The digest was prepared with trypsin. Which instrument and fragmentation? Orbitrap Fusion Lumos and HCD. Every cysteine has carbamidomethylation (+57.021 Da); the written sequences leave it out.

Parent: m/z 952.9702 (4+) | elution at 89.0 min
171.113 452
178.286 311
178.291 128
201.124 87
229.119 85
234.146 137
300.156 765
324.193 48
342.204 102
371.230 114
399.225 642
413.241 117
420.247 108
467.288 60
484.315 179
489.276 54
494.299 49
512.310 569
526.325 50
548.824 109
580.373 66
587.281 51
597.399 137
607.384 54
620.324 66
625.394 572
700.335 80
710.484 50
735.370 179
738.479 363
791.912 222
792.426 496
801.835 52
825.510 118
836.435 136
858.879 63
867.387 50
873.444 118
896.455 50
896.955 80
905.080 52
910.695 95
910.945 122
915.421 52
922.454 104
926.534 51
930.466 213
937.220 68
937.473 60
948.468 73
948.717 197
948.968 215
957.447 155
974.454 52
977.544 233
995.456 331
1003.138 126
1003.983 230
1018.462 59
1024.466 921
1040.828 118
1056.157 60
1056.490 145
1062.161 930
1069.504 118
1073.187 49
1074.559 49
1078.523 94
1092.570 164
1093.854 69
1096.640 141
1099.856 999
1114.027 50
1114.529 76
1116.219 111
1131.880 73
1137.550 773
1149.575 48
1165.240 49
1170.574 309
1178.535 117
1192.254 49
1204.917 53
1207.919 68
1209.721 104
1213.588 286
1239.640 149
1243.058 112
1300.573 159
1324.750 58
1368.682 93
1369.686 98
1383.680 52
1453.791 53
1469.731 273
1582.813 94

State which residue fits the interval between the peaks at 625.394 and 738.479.
Subtraction gives 113.085, which matches the residue mass of leucine or isoleucine (L/I) (113.084).

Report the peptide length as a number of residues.
Number of residues: 32.

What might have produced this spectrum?
  GIEVLLLSDRIDEW(+31.99)MM(+15.99)NYLTEFDGKPFQSVSK (85%)
  GIEVLLLSDRIDEW(+31.99)M(+15.99)MNYLTEFDGKPFQSVSK (5%)
Positional isomers that this scan does not fully resolve.

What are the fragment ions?
1099.856 = y27+++, 1062.161 = y26+++, 1024.466 = y25+++, 1137.550 = y28+++, 300.156 = b3, 399.225 = b4, 625.394 = b6, 512.310 = b5, 792.426 = y7, 171.113 = b2, 738.479 = b7, 995.456 = y24+++, 1170.574 = b19++, 1213.588 = y30+++, 1469.731 = y13, 977.544 = y9, 1003.983 = y17++, 791.912 = y14++, 948.968 = p-NH3++++ iso1, 930.466 = y16++, 948.717 = p-NH3++++, 484.315 = a5, 735.370 = y13++, 1092.570 = y10, 1300.573 = y21++, 1239.640 = y11, 1096.640 = b10, 597.399 = a6, 234.146 = y2, 836.435 = b14++, 825.510 = b8, 873.444 = y15++, 1069.504 = y18++, 1178.535 = y19++, 371.230 = a4, 1243.058 = y20++, 548.824 = b10++, 420.247 = y4, 1209.721 = b11, 342.204 = internal IEV, 1369.686 = y12 iso1, 1582.813 = y14, 1368.682 = y12, 201.124 = internal LS, 229.119 = internal EV, 1114.529 = b18++ iso1, 948.468 = p-H2O++++, 620.324 = y11++, 1324.750 = b12, 489.276 = y9++, 607.384 = b6-H2O, 1453.791 = b13, 905.080 = y22+++, 710.484 = a7, 867.387 = y21+++, 1114.027 = b18++, 1074.559 = y10-H2O, 494.299 = b5-H2O, 324.193 = internal IEV-H2O